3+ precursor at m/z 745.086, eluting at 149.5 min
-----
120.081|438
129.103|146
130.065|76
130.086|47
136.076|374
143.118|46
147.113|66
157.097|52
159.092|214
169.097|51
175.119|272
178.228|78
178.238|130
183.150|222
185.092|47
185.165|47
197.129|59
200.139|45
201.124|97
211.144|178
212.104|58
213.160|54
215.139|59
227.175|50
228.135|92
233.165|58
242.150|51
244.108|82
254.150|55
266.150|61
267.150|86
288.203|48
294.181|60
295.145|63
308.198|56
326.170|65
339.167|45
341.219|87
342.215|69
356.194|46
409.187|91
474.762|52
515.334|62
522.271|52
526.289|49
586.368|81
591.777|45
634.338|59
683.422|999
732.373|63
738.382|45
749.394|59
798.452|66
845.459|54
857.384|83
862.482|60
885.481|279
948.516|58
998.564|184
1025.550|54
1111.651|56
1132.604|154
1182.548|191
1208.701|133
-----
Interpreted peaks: 175.119: y1 +R; 288.203: y2 +L; 515.334: y4 +LN; 586.368: y5 +A; 683.422: y6 +P; 342.215: y6 2+; 798.452: y7 +D; 885.481: y8 +S; 998.564: y9 +L; 1111.651: y10 +L; 1208.701: y11 +P; 295.145: b2 +FF; 409.187: b3 +N; 522.271: b4 +L; 749.394: b6 +QV; 862.482: b7 +L; 1025.550: b8 +Y; 732.373: b6-NH3; 845.459: b7-NH3; 267.150: a2; 169.097: internal PA; 183.150: internal PL-CO; 185.165: internal VL-CO; 200.139: internal NL-CO; 201.124: internal LS; 211.144: internal PL; 213.160: internal VL; 227.175: internal LL; 228.135: internal NL; 242.150: internal LQ; 341.219: internal LQV; 356.194: internal NLQ; 526.289: internal PLLSD; 120.081: Imm-F; 136.076: Imm-Y
Rank 1: FFNLQVLYPLLSDPALNLR, probability 0.99
Theoretical neutral mass: 2232.2307 Da
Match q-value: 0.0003
Order not fixed by the main ion series: Q5-V6, L16-N17

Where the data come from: The sample was obtained from Homo sapiens. The peptides result from digestion with trypsin. Instrument: Orbitrap Fusion Lumos (fragmentation by HCD).